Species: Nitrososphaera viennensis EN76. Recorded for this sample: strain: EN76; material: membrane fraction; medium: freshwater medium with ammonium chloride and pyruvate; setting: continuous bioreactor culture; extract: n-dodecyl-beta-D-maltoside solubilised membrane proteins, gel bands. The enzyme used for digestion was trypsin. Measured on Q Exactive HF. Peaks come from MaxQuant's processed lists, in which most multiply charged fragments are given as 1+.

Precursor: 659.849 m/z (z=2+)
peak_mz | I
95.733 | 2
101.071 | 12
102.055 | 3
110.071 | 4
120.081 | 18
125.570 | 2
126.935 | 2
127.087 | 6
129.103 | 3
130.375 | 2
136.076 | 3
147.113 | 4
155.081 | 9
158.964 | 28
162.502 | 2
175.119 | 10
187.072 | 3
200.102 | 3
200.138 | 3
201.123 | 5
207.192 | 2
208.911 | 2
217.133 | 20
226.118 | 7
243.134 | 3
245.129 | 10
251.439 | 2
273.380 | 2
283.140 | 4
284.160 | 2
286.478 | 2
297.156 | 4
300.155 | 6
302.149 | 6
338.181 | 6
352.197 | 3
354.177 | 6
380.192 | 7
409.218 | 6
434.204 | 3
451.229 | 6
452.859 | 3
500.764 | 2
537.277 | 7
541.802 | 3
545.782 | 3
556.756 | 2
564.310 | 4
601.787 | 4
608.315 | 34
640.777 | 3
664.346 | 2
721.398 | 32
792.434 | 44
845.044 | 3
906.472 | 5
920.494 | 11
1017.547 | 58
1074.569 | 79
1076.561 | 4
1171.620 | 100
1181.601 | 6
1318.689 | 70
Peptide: FPGPQALAQAYR [99%]
Chemical formula: C61H91N17O16 | Theoretical neutral mass: 1317.6830 Da | Intensity explained: 82% | Backbone bonds with an ion: 11 of 11 | From protein: succinate dehydrogenase (sdhB, A0A060HCL0) | Residues: 197-208 | Species: Nitrososphaera viennensis | Order taken from the database: none
Fragment ions: y11+ = 1171.62; y10+ = 1074.57; prec+ = 1318.69; y9+ = 1017.55; y7+ = 792.43; y5+ = 608.32; y6+ = 721.40; a2+ = 217.13; immonium F = 120.08; immonium Q = 101.07; y8+ = 920.49; b2+ = 245.13; y1+ = 175.12; internal PG = 155.08; internal PGPQ = 380.19; y4+ = 537.28; internal PQ = 226.12; internal PGPQA = 451.23; internal PG-CO = 127.09; b3+ = 302.15; y3+ = 409.22; internal GPQA = 354.18; y2+ = 338.18; internal PQA = 297.16; internal PGPQAL = 564.31; internal GPQ = 283.14; immonium Y = 136.08; internal QA = 200.10; internal AQAY = 434.20; y9-NH3++ = 500.76